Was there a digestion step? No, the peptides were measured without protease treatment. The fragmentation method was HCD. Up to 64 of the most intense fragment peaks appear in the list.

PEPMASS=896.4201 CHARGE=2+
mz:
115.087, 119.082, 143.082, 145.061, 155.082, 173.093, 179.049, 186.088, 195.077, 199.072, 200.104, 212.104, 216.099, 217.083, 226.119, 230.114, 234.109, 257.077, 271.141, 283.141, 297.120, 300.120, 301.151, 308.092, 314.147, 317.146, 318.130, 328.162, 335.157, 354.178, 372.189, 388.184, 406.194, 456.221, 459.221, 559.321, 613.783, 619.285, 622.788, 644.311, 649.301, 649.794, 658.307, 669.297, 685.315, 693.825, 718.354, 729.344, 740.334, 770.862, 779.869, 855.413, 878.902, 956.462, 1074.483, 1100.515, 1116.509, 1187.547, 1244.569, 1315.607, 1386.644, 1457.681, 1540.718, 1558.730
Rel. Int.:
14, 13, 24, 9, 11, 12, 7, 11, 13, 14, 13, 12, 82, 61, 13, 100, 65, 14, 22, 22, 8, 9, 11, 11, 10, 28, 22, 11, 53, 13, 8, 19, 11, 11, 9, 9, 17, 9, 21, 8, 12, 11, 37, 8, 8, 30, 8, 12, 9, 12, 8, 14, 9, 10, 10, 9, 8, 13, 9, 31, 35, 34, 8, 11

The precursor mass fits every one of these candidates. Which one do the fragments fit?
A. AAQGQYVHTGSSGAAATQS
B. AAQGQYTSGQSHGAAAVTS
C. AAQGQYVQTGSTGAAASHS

AAQGQYVHTGSSGAAATQS, labeled A. How many b and y ions match? 24 for A, 5 for B and 7 for C.

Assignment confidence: 99%
Labelled peaks:
a2	115.087
b2	143.082
internal GS	145.061
internal AT-H2O	155.082
internal AT	173.093
internal QG	186.088
internal AQ	200.104
internal TQ-H2O	212.104
y2-H2O	216.099
y2-NH3	217.083
internal TQ	230.114
y2	234.109
b3	271.141
internal ATQ-H2O	283.141
internal ATQ	301.151
internal QGQ	314.147
y3-H2O	317.146
y3-NH3	318.130
b4	328.162
y3	335.157
internal AATQ	372.189
y4-H2O	388.184
y4	406.194
b5	456.221
y5-H2O	459.221
b13-H2O++	613.783
b6	619.285
b13++	622.788
b14-H2O++	649.301
b14-NH3++	649.794
b14++	658.307
b15-NH3++	685.315
b15++	693.825
b7	718.354
b16++	729.344
b17-H2O++	770.862
b17++	779.869
b8	855.413
b9	956.462
y12	1074.483
b11	1100.515
b12	1187.547
b13	1244.569
b14	1315.607
b15	1386.644
b16	1457.681
b17-H2O	1540.718
b17	1558.730